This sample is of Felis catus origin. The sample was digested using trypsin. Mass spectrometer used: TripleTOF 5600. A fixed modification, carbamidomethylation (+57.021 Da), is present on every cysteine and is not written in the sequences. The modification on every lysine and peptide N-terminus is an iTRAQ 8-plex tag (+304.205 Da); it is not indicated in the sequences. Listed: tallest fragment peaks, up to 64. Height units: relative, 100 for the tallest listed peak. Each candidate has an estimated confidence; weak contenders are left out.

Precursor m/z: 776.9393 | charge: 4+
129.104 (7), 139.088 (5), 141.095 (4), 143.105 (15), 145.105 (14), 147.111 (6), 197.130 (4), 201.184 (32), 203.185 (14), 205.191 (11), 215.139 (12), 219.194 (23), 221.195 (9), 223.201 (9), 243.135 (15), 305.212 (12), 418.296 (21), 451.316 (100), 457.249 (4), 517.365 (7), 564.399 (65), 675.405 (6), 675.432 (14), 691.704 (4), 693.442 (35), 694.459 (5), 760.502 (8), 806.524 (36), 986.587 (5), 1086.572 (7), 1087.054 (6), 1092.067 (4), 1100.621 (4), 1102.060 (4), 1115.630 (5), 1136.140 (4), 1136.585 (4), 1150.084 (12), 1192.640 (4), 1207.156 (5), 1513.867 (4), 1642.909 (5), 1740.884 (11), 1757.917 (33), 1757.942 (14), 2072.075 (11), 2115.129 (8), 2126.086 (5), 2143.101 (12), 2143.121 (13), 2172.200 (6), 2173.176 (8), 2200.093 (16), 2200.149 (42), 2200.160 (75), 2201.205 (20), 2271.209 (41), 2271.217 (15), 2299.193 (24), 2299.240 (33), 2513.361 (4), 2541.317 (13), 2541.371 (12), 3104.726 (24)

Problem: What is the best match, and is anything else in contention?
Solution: IVSRPEELREEDVGTGAGVLEIK, confident

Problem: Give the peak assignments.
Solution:
m/z 451.32: y1
m/z 564.40: y2
m/z 693.44: y3
m/z 806.52: y4
m/z 418.30: b1
m/z 517.37: b2
m/z 760.50: b4
m/z 986.59: b6
m/z 1115.63: b7
m/z 1513.87: b10
m/z 1642.91: b11
m/z 1757.94: b12
m/z 2072.08: b16
m/z 2143.12: b17
m/z 2200.15: b18
m/z 2299.24: b19
m/z 2541.37: b21
m/z 675.43: y3-H2O
m/z 1740.88: b12-NH3
m/z 2126.09: b17-NH3
m/z 1092.07: b18-NH3^2
m/z 2115.13: a17
m/z 2271.22: a19
m/z 2513.36: a21
m/z 3104.73: precursor
m/z 215.14: EL-CO internal
m/z 243.14: EL internal
m/z 305.21: tag ion

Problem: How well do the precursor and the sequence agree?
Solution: Referenced to the computed m/z of 776.9407, the error is -1.9 ppm.

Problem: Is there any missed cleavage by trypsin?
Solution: Yes: after R9 (1 in all).